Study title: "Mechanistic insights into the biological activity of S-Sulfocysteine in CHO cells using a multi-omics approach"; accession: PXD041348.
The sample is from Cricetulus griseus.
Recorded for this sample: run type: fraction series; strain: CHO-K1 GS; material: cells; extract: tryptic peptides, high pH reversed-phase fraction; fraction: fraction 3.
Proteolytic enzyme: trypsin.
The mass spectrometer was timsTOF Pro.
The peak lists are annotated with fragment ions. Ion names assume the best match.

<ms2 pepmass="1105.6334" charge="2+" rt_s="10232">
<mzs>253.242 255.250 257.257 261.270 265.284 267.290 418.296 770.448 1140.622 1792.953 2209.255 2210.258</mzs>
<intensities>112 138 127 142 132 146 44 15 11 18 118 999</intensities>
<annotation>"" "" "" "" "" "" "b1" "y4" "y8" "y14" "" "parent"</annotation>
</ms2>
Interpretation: (tmtpro)-IPELLAEGVVDSMTK(tmtpro), 60%
Observed mass: 2209.252 Da